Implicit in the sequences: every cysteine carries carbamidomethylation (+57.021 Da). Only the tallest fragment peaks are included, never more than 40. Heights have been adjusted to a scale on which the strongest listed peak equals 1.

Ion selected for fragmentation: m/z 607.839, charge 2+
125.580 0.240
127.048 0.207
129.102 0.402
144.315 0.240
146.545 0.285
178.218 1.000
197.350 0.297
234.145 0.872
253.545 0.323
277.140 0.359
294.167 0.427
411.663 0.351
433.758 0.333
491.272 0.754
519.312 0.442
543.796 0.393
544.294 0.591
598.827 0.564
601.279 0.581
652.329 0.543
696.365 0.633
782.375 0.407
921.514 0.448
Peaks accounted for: 234.145 -> y2 +SK, 696.365 -> y6, 921.514 -> y8 +PK, 294.167 -> b2 +HR, 519.312 -> b4 +PK, 433.758 -> b7^2 +PHL, 491.272 -> b8^2 +D, 129.102 -> y1-H2O, 277.140 -> b2-NH3
Suggested sequence: HRPKPHLDSK (good, 90%)
Modifications: none; Elemental formula: C53H87N19O14; Calculated monoisotopic mass: 1213.6680 Da; Share of listed intensity explained: 44%; Backbone bonds with an ion: 4 of 9; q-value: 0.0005; Protein match: Spermatogenesis-associated protein 20 (SPATA20, Q8TB22); Species: Homo sapiens; Neutral mass: 1213.663 Da; Order not fixed by the main ion series: H1-R2, P3-K4, P5-L7, S9-K10

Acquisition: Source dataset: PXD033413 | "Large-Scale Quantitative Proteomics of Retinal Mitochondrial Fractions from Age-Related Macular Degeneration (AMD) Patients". Species: Homo sapiens. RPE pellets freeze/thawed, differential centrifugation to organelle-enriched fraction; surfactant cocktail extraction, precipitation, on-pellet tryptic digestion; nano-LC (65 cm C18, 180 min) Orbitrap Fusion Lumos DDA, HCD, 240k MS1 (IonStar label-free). Conditions of this sample: material: retinal pigment epithelium, organelle-enriched fraction; clinical group: early AMD (Minnesota Grading System stage 2). enzyme=trypsin. These spectra were measured on Orbitrap Fusion Lumos.